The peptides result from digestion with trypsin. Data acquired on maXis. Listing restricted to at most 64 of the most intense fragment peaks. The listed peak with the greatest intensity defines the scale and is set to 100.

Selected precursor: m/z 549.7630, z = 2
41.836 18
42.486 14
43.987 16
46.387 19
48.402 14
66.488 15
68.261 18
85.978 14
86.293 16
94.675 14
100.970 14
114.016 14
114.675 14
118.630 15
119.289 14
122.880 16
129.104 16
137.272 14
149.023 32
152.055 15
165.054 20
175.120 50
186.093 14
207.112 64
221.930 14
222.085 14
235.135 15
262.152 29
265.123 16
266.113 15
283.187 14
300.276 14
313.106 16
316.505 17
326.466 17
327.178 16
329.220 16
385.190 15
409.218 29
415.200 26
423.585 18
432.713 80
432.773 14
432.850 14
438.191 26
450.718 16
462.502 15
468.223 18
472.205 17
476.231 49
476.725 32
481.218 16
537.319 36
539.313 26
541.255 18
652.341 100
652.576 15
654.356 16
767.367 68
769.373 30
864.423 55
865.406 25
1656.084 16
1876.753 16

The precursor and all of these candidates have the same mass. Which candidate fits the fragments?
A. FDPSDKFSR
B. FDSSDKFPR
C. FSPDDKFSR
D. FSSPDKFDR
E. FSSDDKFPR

Candidate C. How many b and y ions match? 6 for A, 2 for B, 9 for C, 4 for D and 4 for E.

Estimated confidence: confident
Peak annotations: {"652.341": "y(5)", "432.713": "y(7) 2+", "767.367": "y(6)", "207.112": "a(2)", "864.423": "y(7)", "175.120": "y(1)", "476.231": "y(8) 2+", "537.319": "y(4)", "262.152": "y(2)", "409.218": "y(3)", "541.255": "precursor-NH3 2+"}